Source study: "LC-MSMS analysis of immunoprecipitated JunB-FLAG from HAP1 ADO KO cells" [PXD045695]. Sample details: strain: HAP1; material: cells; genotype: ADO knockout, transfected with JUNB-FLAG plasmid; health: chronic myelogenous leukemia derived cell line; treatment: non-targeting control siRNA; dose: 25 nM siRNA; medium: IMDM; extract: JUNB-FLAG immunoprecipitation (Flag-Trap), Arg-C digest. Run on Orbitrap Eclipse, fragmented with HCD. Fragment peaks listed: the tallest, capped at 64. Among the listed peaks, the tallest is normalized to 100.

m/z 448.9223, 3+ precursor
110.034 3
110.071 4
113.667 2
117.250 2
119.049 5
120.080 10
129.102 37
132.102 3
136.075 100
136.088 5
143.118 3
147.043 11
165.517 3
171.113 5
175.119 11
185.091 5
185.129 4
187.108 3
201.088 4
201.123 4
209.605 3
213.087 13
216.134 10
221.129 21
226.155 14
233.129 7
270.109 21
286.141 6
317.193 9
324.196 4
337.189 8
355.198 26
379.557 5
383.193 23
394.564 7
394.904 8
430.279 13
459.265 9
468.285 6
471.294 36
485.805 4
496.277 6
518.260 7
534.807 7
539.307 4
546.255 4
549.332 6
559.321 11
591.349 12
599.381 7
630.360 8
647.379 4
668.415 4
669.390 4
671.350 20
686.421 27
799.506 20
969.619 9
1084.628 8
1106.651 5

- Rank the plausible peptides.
  - YPDGIISKPKNL (prob. 0.99)

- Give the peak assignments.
  132.10 = y1; 136.08 = imm. Y; 233.13 = a2; 270.11 = PDG internal; 286.14 = DGI internal; 383.19 = PDGI internal; 471.29 = y4; 496.28 = PDGII internal; 518.26 = a5; 546.26 = b5; 591.35 = y11^2+; 668.42 = y6-18; 669.39 = y6-17; 686.42 = y6; 799.51 = y7; 969.62 = y9; 1084.63 = y10

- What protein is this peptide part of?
  N(6)-adenosine-methyltransferase catalytic subunit METTL3 (METTL3, Q86U44), residues 569 to 580.